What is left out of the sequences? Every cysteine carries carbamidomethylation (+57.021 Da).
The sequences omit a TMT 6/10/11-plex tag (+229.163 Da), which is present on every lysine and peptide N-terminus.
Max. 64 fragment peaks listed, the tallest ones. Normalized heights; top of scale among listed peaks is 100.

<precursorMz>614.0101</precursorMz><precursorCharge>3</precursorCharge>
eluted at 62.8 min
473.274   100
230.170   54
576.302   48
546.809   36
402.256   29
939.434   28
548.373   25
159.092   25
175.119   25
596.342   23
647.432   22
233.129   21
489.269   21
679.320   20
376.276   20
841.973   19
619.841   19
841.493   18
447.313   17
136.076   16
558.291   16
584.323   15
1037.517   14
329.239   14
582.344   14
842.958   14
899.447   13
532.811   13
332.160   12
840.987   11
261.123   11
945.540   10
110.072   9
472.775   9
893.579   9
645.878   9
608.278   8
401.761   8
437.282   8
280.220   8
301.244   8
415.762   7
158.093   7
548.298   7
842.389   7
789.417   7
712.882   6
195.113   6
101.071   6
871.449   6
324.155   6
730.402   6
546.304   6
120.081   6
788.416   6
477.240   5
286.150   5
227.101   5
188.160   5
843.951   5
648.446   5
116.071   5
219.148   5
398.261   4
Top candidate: KTDGSYGAWIQR
Confidence in the match: 99%
Runners-up: none
PTMs: only the fixed ones
Formula: C77[13C]8H132N20[15N]2O23
Theoretical neutral mass: 1839.0045 Da
Bonds covered: 6 of 11
From protein: C4a anaphylatoxin (A0ABI7YU38)
Taxon: Felis catus
Neutral mass: 1839.008 Da
Ion assignments:
473.274   100 [none]
230.170   54 [tag ion]
576.302   48 [none]
546.809   36 [b6-H2O++]
402.256   29 [b3++]
939.434   28 [none]
548.373   25 [none]
159.092   25 [W immonium]
175.119   25 [y1]
596.342   23 [none]
647.432   22 [none]
233.129   21 [none]
489.269   21 [none]
679.320   20 [none]
376.276   20 [none]
841.973   19 [none]
619.841   19 [b8++]
841.493   18 [none]
447.313   17 [none]
136.076   16 [Y immonium]
558.291   16 [none]
584.323   15 [b7++]
1037.517   14 [y9]
329.239   14 [none]
582.344   14 [none]
842.958   14 [none]
899.447   13 [none]
532.811   13 [none]
332.160   12 [none]
840.987   11 [none]
261.123   11 [none]
945.540   10 [none]
110.072   9 [none]
472.775   9 [none]
893.579   9 [none]
645.878   9 [none]
608.278   8 [none]
401.761   8 [none]
437.282   8 [none]
280.220   8 [none]
301.244   8 [none]
415.762   7 [none]
158.093   7 [y1-NH3]
548.298   7 [none]
842.389   7 [none]
789.417   7 [none]
712.882   6 [b9++]
195.113   6 [none]
101.071   6 [Q immonium]
871.449   6 [none]
324.155   6 [none]
730.402   6 [y6]
546.304   6 [none]
120.081   6 [none]
788.416   6 [none]
477.240   5 [none]
286.150   5 [y2-NH3]
227.101   5 [none]
188.160   5 [none]
843.951   5 [none]
648.446   5 [none]
116.071   5 [none]
219.148   5 [none]
398.261   4 [none]
Likely also present: VCSPPEPYAMQSSR/3 at m/z 613.30, with y4 (477.24), b2 (489.27), b3 (576.30), y5 (608.28), y6 (679.32), y7 (842.39), b6 (899.45), y8 (939.43)

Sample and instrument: Sampled organism(s): Felis catus. The sample: material: serum. The digestion used trypsin. Analysis was carried out on Q Exactive.